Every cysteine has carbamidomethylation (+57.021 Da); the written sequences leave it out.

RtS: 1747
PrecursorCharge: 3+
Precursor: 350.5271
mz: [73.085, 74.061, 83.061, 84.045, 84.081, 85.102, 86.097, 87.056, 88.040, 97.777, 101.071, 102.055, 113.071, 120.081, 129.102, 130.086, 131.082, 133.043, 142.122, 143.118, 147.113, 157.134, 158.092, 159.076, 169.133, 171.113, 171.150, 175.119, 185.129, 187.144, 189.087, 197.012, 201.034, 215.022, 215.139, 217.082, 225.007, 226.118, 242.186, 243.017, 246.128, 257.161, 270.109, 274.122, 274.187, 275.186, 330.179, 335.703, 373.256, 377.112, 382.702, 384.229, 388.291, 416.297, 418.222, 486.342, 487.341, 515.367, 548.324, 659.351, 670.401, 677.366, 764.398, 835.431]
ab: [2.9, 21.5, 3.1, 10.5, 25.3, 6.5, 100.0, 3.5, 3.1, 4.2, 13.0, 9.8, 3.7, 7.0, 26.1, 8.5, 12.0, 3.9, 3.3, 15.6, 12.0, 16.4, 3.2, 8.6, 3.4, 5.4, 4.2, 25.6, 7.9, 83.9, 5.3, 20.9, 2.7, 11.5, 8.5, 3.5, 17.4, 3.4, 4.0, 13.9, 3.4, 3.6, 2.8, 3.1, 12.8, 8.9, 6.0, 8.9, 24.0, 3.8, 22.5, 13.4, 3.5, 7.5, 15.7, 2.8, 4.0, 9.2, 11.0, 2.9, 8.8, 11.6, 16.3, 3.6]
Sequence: TLASECLKK
Estimated confidence: almost certain, 99%
Runners-up: none
Molecular formula: C44H80N12O15S; Precursor error: +0.8 ppm; Share of listed intensity explained: 62%; Bonds covered: 6 of 8
Annotation:
| m/z | ion |
|---|---|
| 74.06 | y1++ |
| 84.05 | imm E-H2O |
| 84.08 | imm K-NH3 |
| 86.10 | imm L/I |
| 102.06 | imm E |
| 129.10 | y1-H2O |
| 130.09 | y1-NH3 |
| 131.08 | internal AS-CO |
| 133.04 | imm C(cam) |
| 147.11 | y1 |
| 157.13 | internal LA-CO |
| 159.08 | internal AS |
| 185.13 | internal LA |
| 187.14 | a2 |
| 189.09 | internal SE-CO |
| 215.14 | b2 |
| 217.08 | internal SE |
| 242.19 | internal LK |
| 246.13 | internal CL-CO |
| 274.12 | internal CL |
| 330.18 | y5-H2O++ |
| 377.11 | internal SEC |
| 382.70 | y6++ |
| 388.29 | y3 |
| 418.22 | y7++ |
| 548.32 | y4 |
| 659.35 | y5-H2O |
| 677.37 | y5 |
| 764.40 | y6 |
| 835.43 | y7 |

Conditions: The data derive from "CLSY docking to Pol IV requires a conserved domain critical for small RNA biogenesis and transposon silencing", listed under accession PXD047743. The sample was prepared from Arabidopsis thaliana. Immunoprecipitation and mass spectrometry of Pol IV complexes from Arabidopsis flowers. NRPD1-3xFLAG variants (wild type, CYC to AAA, YPMF to AAAA) were expressed in nrpd1-3 mutants to test association with CLSY proteins. Non-transgenic wild type controls were used for CLSY IPs. The sample: material: flowers, immunoprecipitated. The protein sample was treated with trypsin for digestion. Which instrument? Q Exactive.